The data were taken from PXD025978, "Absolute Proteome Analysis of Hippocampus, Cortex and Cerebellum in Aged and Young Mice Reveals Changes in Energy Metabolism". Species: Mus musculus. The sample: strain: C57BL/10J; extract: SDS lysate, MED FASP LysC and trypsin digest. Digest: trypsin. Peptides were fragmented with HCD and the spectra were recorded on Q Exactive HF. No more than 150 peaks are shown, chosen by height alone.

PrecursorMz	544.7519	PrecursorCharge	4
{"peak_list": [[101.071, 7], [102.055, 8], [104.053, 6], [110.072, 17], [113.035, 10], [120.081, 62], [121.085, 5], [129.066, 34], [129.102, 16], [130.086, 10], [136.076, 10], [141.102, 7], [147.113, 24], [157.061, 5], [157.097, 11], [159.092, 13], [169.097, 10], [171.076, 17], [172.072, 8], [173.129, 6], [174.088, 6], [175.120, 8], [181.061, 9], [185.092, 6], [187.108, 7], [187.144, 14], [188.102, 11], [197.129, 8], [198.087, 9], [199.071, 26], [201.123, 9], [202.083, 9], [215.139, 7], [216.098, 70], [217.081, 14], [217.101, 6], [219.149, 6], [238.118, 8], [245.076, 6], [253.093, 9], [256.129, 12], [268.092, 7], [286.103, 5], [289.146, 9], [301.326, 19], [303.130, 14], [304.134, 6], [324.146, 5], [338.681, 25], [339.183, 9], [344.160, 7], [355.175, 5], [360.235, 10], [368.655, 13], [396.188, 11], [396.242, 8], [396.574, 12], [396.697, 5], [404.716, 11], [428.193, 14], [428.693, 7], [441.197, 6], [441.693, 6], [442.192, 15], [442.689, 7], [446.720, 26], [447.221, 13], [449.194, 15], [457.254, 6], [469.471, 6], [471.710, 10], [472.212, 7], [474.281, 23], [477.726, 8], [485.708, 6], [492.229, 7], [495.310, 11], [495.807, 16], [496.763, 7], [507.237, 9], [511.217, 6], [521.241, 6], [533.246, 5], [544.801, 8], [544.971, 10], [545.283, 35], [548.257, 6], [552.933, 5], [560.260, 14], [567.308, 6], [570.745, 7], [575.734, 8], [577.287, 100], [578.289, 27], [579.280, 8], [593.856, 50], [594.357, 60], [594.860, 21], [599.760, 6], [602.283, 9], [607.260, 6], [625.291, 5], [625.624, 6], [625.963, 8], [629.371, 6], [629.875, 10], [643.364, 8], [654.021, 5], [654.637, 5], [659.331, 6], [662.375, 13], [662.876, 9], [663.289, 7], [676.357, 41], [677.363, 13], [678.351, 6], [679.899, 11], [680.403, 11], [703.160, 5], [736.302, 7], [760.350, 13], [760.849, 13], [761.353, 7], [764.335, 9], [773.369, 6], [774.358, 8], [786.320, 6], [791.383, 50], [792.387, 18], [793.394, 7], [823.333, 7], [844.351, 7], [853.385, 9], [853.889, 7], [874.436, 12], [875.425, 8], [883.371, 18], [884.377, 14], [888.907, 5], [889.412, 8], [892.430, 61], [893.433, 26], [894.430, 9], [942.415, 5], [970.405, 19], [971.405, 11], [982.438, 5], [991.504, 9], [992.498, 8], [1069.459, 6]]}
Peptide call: TNSPAWHDEFVTDVCNGRK
Confidence: near certain, 99%
Also possible: none close
Modifications: none
Elemental formula: C93H138N28O31S
Mass error: -0.9 ppm
Intensity explained: 54%
Bonds covered: 13 of 18
Annotation: 102.055 immonium E, 110.072 immonium H, 120.081 immonium F, 121.085 immonium F isotope, 129.102 y1-H2O, 130.086 y1-NH3, 141.102 int(PA-CO), 147.113 y1, 157.097 int(SP-CO), 159.092 immonium W, 169.097 int(PA), 172.072 int(NG), 173.129 int(VT-CO), 174.088 int(NS-CO), 185.092 int(SP), 188.102 a2, 198.087 b2-H2O, 199.071 b2-NH3, 201.123 int(VT), 202.083 int(NS), 216.098 b2, 217.081 int(TD), 217.101 b2 isotope, 238.118 int(SPA-H2O), 245.076 int(DE), 253.093 int(HD), 256.129 int(SPA), 286.103 b3-NH3, 289.146 y5++, 303.130 b3, 304.134 b3 isotope, 324.146 int(WH), 338.681 y6++, 339.183 y6++ isotope, 355.175 int(PAW), 360.235 y3, 446.720 y8++, 447.221 y8++ isotope, 457.254 y4-NH3, 474.281 y4, 507.237 y13+++, 560.260 y5-NH3, 577.287 y5, 578.289 y5 isotope, 607.260 int(PAWHD), 625.291 y16+++, 625.624 y16+++ isotope, 625.963 y16+++ 2nd isotope, 659.331 y6-NH3, 676.357 y6, 677.363 y6 isotope, 736.302 int(PAWHDE), 760.350 y13++, 760.849 y13++ isotope, 761.353 y13++ 2nd isotope, 773.369 y7-H2O, 774.358 y7-NH3, 791.383 y7, 792.387 y7 isotope, 793.394 y7 2nd isotope, 853.385 y14++, 853.889 y14++ isotope, 888.907 y15++, 889.412 y15++ isotope, 892.430 y8, 893.433 y8 isotope, 894.430 y8 2nd isotope, 991.504 y9